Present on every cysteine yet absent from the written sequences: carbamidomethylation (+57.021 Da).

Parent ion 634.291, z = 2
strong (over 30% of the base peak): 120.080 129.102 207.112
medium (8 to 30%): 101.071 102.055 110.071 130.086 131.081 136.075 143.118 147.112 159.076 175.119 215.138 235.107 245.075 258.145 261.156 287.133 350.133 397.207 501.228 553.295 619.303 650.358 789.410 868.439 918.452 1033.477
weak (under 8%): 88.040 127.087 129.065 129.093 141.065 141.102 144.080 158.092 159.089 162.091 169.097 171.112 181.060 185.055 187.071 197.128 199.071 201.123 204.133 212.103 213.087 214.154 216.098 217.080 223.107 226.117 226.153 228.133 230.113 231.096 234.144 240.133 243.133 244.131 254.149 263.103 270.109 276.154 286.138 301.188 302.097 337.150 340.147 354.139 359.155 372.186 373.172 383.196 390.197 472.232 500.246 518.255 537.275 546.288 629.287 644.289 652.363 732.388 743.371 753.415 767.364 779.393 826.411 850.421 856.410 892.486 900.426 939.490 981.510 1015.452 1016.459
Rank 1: SFDEGLTQENK
Certainty: 0.99
Other possibilities: none close
Modified residues: none
Elemental formula: C53H82N14O22
Theoretical neutral mass: 1266.5728 Da
Intensity explained: 64%
Bonds covered: 9 of 10
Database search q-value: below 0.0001
Protein match: Large ribosomal subunit protein uL3m (MEDL_61899, A0A8S3V8X9)
Protein positions: 55-65
Protein's organism: Mytilus edulis
Neutral mass: 1266.567 Da
Order taken from the database: S1-F2
Matched peaks:
147.11	y1 +K
261.16	y2 +N
390.20	y3 +E
518.26	y4 +Q
619.30	y5 +T
732.39	y6 +L
789.41	y7 +G
918.45	y8 +E
1033.48	y9 +D
235.11	b2 +SF
350.13	b3 +D
129.10	y1-H2O
130.09	y1-NH3
244.13	y2-NH3
372.19	y3-H2O
373.17	y3-NH3
500.25	y4-H2O
501.23	y4-NH3
1016.46	y9-NH3
207.11	a2
143.12	GL-CO internal
159.08	EG-CO internal
171.11	GL internal
187.07	EG internal
197.13	LT-H2O internal
212.10	TQ-H2O internal
215.14	LT internal
217.08	DE-CO internal
230.11	TQ internal
245.08	DE internal
263.10	FD internal
302.10	DEG internal
359.16	TQE internal
88.04	immonium D
101.07	immonium Q
102.06	immonium E
120.08	immonium F

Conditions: This sample is of Mytilus edulis origin. Sample details: material: digestive gland mitochondria; extract: phosphoprotein enrichment; treatment: hypoxia-reoxygenation (10 min anoxia, 15 min reoxygenation). Protease used: trypsin. The instrument in this experiment was Q Exactive.